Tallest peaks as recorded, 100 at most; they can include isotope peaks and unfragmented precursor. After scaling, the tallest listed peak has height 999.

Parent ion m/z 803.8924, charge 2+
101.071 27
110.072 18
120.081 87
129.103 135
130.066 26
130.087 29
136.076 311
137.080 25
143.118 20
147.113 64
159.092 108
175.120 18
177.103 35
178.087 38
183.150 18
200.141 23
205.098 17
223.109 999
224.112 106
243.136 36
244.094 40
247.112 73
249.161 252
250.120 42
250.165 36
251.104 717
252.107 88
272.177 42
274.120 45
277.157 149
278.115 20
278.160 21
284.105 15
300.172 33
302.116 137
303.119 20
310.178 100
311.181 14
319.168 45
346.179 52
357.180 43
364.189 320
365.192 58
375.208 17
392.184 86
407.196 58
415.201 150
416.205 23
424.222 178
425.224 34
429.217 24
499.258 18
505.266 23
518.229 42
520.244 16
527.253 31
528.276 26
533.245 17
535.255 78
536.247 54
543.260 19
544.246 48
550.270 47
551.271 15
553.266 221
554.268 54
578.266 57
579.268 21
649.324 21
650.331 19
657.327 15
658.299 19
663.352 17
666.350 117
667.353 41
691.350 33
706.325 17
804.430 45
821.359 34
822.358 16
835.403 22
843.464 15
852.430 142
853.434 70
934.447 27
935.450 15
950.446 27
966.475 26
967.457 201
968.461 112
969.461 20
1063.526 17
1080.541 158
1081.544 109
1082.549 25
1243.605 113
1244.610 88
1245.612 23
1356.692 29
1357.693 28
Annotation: 147.113 [y1], 310.178 [y2], 424.222 [y3], 553.266 [y4], 666.350 [y5], 852.430 [y6], 967.457 [y7], 1080.541 [y8], 1243.605 [y9], 1356.692 [y10], 251.104 [b2], 364.189 [b3], 527.253 [b4], 129.103 [y1-H2O], 130.087 [y1-NH3], 407.196 [y3-NH3], 535.255 [y4-H2O], 649.324 [y5-NH3], 835.403 [y6-NH3], 346.179 [b3-H2O], 223.109 [a2], 499.258 [a4], 243.136 [int. IE], 244.094 [int. EN], 249.161 [int. YL-CO], 250.120 [int. NY-CO], 272.177 [int. WI-CO], 274.120 [int. DW-CO], 277.157 [int. YL], 278.115 [int. NY], 300.172 [int. WI], 302.116 [int. DW], 357.180 [int. IEN], 392.184 [int. YID], 415.201 [int. IDW], 429.217 [int. WIE], 505.266 [int. LYID], 520.244 [int. IENY], 543.260 [int. WIEN], 544.246 [int. DWIE], 578.266 [int. YIDW], 136.076 [imm. Y], 159.092 [imm. W], 137.080 [imm. Y 13C], 224.112 [a2 13C], 250.165 [int. YL-CO 13C], 252.107 [b2 13C], 278.160 [int. YL 13C], 303.119 [int. DW 13C], 311.181 [y2 13C], 365.192 [b3 13C], 416.205 [int. IDW 13C], 425.224 [y3 13C], 554.268 [y4 13C], 579.268 [int. YIDW 13C], 667.353 [y5 13C], 853.434 [y6 13C], 968.461 [y7 13C], 969.461 [y7 13C2], 1081.544 [y8 13C], 1082.549 [y8 13C2], 1244.610 [y9 13C], 1245.612 [y9 13C2], 1357.693 [y10 13C]
Match: SYLYIDWIENYK (very high)
PTMs: none | Calculated monoisotopic mass: 1605.7715 Da | Explained intensity: 86% | Backbone bonds with an ion: 10 of 11 | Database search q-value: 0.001 | Protein: Complement C5 (C5, A0A6J2EZS2) | Position in protein: 463-474 | Taxon: Zalophus californianus

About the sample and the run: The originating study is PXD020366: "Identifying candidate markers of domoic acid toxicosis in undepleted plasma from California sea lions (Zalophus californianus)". The sample derives from Zalophus californianus. Conditions of this sample: material: plasma, undepleted. Enzyme: trypsin. The instrument used was Orbitrap Fusion Lumos.